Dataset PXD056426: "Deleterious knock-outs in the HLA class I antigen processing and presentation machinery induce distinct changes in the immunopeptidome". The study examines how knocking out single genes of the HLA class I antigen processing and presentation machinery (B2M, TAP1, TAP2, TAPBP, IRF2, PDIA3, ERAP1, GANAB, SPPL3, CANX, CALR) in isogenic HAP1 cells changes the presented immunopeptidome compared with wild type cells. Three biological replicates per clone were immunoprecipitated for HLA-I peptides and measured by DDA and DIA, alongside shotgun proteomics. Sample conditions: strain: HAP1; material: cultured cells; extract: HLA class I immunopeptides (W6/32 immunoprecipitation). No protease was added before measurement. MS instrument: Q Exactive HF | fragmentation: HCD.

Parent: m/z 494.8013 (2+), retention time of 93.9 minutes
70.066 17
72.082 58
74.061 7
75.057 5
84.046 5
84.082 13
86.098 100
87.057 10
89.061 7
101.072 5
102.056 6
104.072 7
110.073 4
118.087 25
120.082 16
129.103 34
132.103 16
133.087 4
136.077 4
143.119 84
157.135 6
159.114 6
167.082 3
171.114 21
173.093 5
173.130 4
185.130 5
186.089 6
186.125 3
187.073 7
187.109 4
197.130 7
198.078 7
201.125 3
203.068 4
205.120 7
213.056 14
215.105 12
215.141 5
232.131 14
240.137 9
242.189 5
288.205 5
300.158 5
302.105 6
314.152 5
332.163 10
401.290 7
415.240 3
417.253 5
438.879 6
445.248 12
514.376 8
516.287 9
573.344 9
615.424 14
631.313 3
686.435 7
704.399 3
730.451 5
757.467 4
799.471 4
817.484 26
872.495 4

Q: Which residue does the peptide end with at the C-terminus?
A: Valine [V].

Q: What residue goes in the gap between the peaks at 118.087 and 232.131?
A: Taking the difference yields 114.044, in agreement with asparagine (N), residue mass 114.043.

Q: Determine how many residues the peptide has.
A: 9 residues long.

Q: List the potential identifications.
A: KLPSFLANV
Match probability: 0.95

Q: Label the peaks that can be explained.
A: y1 = 118.087, y2 = 232.131, b2 = 242.189, b5 = 573.344, b6 = 686.435, b7 = 757.467, y2-NH3 = 215.105, internal PSF-H2O = 314.152, internal PSF = 332.163, internal LPSF = 445.248, internal PSFLA = 516.287, Imm-P = 70.066, Imm-V = 72.082, Imm-K-NH3 = 84.082, Imm-L/I = 86.098, Imm-N = 87.057, Imm-F = 120.082

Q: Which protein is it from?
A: N-acetylgalactosamine kinase (GALK2, Q01415), residues 416 to 424.

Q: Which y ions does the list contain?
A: y1 and y2.

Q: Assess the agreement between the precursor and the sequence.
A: The calculated m/z comes out at 494.7949, for an error of +12.9 ppm.